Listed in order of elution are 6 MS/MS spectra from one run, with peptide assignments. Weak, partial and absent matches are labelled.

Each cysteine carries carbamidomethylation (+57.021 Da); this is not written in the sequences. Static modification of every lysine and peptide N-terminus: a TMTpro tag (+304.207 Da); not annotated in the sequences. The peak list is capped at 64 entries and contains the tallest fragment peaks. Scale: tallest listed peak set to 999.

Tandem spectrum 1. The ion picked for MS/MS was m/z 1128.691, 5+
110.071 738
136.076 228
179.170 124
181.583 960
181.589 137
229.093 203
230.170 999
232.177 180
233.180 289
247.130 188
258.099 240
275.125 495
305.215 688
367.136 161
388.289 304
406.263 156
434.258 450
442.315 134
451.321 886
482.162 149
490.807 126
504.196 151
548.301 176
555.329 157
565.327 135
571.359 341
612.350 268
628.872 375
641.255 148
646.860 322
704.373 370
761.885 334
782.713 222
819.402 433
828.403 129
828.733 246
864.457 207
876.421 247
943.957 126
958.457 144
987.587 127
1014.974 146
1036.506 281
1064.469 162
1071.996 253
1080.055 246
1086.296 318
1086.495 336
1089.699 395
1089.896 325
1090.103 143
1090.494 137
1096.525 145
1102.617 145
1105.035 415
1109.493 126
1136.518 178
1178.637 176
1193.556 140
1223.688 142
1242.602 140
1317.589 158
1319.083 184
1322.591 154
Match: ENKENS[Phospho]DDDNYNNEIYS[Phospho]DNDHHHNDDNQNDDEEKK (confidence 0.85) / ENKENS[Phospho]DDDNYNNEIY[Phospho]SDNDHHHNDDNQNDDEEKK (confidence 0.15)
Positional isomers that this scan does not fully resolve.
Bonds covered: 14 of 34 | Residues the ladder does not order: S6-D20, N24-D26, N27-D30
Matched peaks (first sequence):
451.321,y1
442.315,y2 2+
571.359,y4 2+
628.872,y5 2+
864.457,y9 2+
1036.506,y12 2+
1105.035,y13 2+
782.713,y14 3+
828.403,y15 3+
434.258,b1
548.301,b2
490.807,b3 2+
555.329,b4 2+
1223.688,b5
612.350,b5 2+
1096.525,y13-NH3 2+
646.860,b6-H3PO4 2+
704.373,b7-H3PO4 2+
761.885,b8-H3PO4 2+
819.402,b9-H3PO4 2+
876.421,b10-H3PO4 2+
1014.974,b12-H3PO4 2+
1071.996,b13-H3PO4 2+
1136.518,b14-H3PO4 2+
406.263,a1
229.093,internal NN
247.130,internal HH-CO
275.125,internal HH
367.136,internal NDH
482.162,internal DNDH
504.196,internal NDHH
110.071,immonium H
136.076,immonium Y
305.215,cleaved tag
828.733,y15 3+ 13C

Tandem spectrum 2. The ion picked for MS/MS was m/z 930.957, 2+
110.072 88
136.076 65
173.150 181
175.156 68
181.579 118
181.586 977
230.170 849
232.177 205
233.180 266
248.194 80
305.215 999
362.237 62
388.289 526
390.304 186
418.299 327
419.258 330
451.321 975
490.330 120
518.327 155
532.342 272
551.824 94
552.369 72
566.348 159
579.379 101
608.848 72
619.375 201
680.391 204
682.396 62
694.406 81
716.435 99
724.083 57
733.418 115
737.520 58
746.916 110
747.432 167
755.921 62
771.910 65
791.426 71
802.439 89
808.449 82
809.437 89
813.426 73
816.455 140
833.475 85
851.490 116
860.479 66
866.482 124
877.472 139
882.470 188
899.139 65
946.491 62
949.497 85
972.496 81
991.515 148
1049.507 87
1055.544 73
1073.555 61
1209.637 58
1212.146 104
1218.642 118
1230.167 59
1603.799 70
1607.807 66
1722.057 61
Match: NVTNS[Phospho]MDYTK (confidence 0.80) / NVTNSMDY[Phospho]TK (confidence 0.20)
Positional isomers that this scan does not fully resolve.
Matched peaks (first sequence):
451.321,y1
552.369,y2
419.258,b1
518.327,b2
619.375,b3
733.418,b4
813.426,y4-NH3
802.439,b5-H3PO4
490.330,a2
136.076,immonium Y
305.215,cleaved tag

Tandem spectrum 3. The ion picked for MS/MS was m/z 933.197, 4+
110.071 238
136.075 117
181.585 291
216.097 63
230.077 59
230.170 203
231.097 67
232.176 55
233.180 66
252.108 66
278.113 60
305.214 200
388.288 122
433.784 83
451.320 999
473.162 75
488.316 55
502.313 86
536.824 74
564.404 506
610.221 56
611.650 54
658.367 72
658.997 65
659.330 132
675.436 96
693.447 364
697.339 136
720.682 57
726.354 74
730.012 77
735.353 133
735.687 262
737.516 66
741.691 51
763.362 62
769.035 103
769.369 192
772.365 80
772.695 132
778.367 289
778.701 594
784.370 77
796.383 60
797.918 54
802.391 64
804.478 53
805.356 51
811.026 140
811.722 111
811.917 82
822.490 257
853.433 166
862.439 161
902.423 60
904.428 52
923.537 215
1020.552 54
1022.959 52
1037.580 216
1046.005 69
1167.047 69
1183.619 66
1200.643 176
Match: KEHS[Phospho]NECFTHNDNEVYNTEELK (confidence 0.99)
Bonds covered: 11 of 21 | Residues the ladder does not order: S4-E14
Matched peaks:
451.320,y1
564.404,y2
693.447,y3
822.490,y4
923.537,y5
1037.580,y6
1200.643,y7
737.516,b1
433.784,b2 2+
502.313,b3 2+
811.026,b14 3+
675.436,y3-H2O
804.478,y4-H2O
1020.552,y6-NH3
1183.619,y7-NH3
536.824,b4-H3PO4 2+
658.367,b6-H3PO4 2+
778.367,b7-H2O 2+
811.917,b8-H3PO4 2+
862.439,b9-H3PO4 2+
902.423,b9-H2O 2+
1167.047,b14-H3PO4 2+
216.097,internal NT
230.077,internal ND
231.097,internal TE
252.108,internal HN
278.113,internal YN
473.162,internal NDNE
110.071,immonium H
136.075,immonium Y
305.214,cleaved tag

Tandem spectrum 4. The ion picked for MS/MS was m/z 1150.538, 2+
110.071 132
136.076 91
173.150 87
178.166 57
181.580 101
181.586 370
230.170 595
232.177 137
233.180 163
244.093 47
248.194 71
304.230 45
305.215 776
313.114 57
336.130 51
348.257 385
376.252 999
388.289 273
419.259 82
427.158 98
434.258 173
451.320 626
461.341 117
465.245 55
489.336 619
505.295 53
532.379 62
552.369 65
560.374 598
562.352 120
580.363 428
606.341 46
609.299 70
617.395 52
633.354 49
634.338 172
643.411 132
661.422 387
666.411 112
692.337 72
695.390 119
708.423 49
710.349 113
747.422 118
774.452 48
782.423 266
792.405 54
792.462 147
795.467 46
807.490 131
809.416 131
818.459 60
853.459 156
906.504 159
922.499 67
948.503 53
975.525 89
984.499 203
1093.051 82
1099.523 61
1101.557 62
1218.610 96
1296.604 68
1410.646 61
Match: ALATMNS[Phospho]QDMASDEK (confidence 0.90)
Bonds covered: 13 of 14 | Residues the ladder does not order: S7-Q8
Matched peaks:
451.320,y1
580.363,y2
695.390,y3
782.423,y4
853.459,y5
984.499,y6
1099.523,y7
376.252,b1
489.336,b2
560.374,b3
661.422,b4
792.462,b5
906.504,b6
562.352,y2-H2O
1296.604,y9-H3PO4
1410.646,y10-H3PO4
643.411,b4-H2O
774.452,b5-H2O
975.525,b7-H3PO4
1218.610,b9-H3PO4
348.257,a1
461.341,a2
532.379,a3
1101.557,precursor-H3PO4 2+
244.093,internal QD
305.215,cleaved tag

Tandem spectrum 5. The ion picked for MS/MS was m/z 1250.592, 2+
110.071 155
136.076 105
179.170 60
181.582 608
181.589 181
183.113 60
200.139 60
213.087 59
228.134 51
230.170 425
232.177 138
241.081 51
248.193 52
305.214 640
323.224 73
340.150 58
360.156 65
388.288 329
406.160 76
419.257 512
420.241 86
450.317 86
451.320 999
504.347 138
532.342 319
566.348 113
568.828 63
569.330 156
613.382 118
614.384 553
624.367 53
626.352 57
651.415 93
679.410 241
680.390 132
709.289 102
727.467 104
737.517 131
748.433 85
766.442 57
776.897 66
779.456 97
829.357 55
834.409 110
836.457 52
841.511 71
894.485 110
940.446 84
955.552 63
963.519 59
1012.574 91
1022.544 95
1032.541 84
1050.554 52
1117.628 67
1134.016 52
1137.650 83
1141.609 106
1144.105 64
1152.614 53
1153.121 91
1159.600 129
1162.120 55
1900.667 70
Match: NLFSS[Phospho]QS[Phospho]IHQDVNDK (confidence 0.90) / NLFS[Phospho]SQS[Phospho]IHQDVNDK (confidence 0.10)
Positional isomers that this scan does not fully resolve.
Bonds covered: 11 of 14 | Residues the ladder does not order: S5-I8
Matched peaks (first sequence):
451.320,y1
566.348,y2
680.390,y3
779.456,y4
894.485,y5
1022.544,y6
1159.600,y7
419.257,b1
532.342,b2
679.410,b3
766.442,b4
748.433,b4-H2O
963.519,b6-H3PO4
504.347,a2
651.415,a3
110.071,immonium H
305.214,cleaved tag

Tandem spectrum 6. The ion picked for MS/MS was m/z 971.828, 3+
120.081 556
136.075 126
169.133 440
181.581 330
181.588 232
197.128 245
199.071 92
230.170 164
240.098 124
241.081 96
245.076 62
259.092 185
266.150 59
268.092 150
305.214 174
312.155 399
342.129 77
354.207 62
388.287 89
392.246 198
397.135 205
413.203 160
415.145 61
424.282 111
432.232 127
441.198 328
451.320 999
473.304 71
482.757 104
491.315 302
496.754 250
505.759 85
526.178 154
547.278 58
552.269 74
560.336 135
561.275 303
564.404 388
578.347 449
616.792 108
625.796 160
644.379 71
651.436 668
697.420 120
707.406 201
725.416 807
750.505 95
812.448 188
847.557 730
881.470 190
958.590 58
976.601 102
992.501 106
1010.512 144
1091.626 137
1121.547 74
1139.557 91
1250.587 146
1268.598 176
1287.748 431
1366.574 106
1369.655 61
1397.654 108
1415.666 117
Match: SVSFSS[Phospho]EEEFIPVDEPVSLK (confidence 0.98)
Bonds covered: 14 of 19 | Residues the ladder does not order: S6-E9, F10-I11, P12-V13
Matched peaks:
451.320,y1
564.404,y2
651.436,y3
750.505,y4
847.557,y5
424.282,y5 2+
976.601,y6
1091.626,y7
1287.748,y9
644.379,y9 2+
392.246,b1
491.315,b2
578.347,b3
725.416,b4
812.448,b5
1366.574,b9
958.590,y6-H2O
473.304,b2-H2O
560.336,b3-H2O
707.406,b4-H2O
881.470,b6-H3PO4
1010.512,b7-H3PO4
1139.557,b8-H3PO4
1268.598,b9-H3PO4
1415.666,b10-H3PO4
697.420,a4
169.133,internal PV-CO
197.128,internal PV
241.081,internal EE-H2O
245.076,internal DE
259.092,internal EE
312.155,internal PVD
342.129,internal DEP
413.203,internal EPVS
441.198,internal PVDE
120.081,immonium F
305.214,cleaved tag

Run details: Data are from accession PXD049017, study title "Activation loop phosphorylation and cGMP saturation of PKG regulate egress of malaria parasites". The sample derives from Plasmodium falciparum 3D7. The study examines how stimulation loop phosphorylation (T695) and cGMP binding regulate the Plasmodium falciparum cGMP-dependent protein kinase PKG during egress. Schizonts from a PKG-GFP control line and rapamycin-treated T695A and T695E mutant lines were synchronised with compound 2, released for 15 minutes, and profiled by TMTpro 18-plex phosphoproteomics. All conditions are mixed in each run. The sample: strain: 3D7; material: schizonts; treatment: compound 2 for 2 h then washout for 15 min; extract: phosphopeptides (SMOAC TiO2 and Fe-NTA), high pH reversed-phase fraction; tmt mix: PKG-GFP control, pkg T695A and pkg T695E lines (rapamycin treated), 3 biological x 2 technical replicates; fraction: 4. Protease used: trypsin. Instrument used: Orbitrap Eclipse. Fragmentation used: HCD.